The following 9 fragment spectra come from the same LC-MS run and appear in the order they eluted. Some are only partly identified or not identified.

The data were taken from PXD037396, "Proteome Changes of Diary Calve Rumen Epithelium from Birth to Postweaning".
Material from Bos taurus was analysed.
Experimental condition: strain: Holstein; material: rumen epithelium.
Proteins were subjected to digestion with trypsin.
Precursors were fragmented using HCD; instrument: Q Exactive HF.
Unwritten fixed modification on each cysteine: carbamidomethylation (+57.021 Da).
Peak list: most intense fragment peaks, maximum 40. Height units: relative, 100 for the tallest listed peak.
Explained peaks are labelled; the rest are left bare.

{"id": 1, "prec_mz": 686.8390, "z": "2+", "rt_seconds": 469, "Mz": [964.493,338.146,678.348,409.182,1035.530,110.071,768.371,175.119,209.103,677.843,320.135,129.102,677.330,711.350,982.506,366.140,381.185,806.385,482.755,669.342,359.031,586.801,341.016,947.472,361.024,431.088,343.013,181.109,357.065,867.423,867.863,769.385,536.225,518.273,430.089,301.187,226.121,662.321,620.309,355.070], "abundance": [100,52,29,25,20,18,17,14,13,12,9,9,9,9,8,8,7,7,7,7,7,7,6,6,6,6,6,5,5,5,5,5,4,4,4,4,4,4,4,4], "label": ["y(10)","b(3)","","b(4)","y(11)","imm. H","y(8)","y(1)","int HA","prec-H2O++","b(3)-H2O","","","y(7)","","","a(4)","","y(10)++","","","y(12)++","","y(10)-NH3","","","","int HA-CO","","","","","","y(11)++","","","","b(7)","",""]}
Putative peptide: AEHAPVGPGGSTHR 90%

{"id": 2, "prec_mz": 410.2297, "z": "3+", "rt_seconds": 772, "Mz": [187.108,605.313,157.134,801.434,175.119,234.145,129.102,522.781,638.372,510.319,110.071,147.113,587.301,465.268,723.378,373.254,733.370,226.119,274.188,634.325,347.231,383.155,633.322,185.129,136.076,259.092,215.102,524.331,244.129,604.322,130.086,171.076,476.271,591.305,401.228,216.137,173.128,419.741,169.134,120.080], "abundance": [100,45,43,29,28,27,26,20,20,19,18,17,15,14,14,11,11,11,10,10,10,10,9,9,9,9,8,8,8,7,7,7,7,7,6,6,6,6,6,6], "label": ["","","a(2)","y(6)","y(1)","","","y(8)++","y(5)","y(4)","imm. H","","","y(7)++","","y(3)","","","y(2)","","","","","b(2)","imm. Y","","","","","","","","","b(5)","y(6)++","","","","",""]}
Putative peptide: ALDKYQHVVR 99%

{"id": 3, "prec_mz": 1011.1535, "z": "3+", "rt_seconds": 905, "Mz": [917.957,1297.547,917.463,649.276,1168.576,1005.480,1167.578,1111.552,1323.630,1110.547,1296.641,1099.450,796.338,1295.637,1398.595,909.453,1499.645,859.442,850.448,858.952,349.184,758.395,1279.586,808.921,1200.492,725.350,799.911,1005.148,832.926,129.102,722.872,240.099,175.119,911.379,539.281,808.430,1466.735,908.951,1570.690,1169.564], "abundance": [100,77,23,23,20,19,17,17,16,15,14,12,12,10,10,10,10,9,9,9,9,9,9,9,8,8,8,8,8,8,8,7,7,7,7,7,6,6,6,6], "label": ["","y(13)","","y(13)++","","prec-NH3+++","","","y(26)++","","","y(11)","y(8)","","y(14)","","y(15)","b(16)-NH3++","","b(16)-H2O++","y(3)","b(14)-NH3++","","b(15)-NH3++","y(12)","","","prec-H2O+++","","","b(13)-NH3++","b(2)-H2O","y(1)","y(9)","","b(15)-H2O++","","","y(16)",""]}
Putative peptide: QEKPAERPVETPVATTPTSTDSTSGDSSR 90%

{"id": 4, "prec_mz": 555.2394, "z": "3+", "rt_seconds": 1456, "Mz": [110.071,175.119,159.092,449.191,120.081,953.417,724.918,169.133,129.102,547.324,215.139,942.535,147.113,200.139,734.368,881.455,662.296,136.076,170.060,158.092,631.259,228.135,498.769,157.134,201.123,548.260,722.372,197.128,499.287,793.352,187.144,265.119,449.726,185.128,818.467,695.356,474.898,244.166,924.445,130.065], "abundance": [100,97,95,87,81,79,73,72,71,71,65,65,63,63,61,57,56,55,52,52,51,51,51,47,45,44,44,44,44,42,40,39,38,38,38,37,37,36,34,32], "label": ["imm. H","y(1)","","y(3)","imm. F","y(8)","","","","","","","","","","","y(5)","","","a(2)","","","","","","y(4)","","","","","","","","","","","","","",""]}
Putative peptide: NACDHLSGFNVCNR 90%

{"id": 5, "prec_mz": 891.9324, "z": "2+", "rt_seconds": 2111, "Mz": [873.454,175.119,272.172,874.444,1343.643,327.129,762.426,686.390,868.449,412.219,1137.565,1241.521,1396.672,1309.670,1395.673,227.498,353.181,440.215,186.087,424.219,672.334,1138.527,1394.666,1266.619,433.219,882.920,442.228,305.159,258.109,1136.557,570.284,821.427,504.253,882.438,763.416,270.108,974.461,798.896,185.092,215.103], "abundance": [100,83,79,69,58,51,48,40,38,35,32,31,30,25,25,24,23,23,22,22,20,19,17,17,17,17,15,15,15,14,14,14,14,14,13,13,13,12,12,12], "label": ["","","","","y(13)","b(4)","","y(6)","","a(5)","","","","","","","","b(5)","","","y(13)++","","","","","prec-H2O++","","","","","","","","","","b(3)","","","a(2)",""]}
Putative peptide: DPGGIPAGSTDEPPMLTK 60%

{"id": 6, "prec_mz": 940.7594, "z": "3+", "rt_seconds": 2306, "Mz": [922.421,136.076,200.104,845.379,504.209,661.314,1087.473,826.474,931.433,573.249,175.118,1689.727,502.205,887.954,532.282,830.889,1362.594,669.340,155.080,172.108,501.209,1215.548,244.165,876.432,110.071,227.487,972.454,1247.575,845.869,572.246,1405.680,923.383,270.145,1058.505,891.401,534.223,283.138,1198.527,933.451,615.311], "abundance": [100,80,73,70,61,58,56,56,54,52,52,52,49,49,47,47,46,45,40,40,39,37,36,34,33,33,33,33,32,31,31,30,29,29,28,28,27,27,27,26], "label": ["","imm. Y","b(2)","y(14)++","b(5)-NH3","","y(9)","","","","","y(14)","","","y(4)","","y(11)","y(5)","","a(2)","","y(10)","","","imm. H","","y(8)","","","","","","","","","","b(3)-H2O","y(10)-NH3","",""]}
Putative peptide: QATYGYYLGNPTEFQDTSDHHTFK 90%

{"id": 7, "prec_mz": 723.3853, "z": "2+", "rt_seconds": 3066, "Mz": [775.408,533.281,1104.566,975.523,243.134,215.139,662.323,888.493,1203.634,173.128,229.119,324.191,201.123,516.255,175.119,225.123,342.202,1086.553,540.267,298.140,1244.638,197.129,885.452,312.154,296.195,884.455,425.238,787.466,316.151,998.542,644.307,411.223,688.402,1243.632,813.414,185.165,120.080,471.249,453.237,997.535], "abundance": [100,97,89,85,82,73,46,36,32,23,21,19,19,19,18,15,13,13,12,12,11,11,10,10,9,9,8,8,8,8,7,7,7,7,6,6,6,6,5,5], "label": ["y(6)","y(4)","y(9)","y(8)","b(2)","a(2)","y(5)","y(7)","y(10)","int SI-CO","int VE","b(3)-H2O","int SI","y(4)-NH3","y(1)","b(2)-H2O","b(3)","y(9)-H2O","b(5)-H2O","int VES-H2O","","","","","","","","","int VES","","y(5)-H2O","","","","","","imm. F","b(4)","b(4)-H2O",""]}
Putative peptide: ELVESILEPNFR 99%

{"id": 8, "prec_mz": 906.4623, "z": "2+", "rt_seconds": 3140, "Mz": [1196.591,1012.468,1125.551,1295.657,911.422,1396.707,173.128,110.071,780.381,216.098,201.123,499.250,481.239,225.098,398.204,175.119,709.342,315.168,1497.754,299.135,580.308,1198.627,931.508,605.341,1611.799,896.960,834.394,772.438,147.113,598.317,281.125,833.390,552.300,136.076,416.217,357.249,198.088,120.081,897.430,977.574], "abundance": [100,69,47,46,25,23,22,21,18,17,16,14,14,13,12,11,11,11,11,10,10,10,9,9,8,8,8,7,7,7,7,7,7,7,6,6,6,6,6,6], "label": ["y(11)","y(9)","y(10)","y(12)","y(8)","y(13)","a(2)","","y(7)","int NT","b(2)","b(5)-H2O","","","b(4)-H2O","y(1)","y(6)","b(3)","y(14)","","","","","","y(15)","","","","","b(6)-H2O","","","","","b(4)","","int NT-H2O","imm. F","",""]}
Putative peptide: TVNTTVAITMACFGVAR 99%

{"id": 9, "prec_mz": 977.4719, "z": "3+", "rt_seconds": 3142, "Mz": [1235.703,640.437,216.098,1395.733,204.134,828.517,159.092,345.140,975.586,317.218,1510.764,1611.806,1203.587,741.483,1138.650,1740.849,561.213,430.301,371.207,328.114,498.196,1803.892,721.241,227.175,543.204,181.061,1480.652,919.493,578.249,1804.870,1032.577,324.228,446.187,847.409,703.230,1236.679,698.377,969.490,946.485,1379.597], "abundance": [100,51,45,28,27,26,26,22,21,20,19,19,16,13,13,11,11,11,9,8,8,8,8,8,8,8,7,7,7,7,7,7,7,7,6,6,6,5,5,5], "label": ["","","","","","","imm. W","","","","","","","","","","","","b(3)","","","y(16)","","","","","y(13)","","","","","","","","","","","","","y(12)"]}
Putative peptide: ALWLSDNQAQPLLTFQTDTDHTTGEK 60%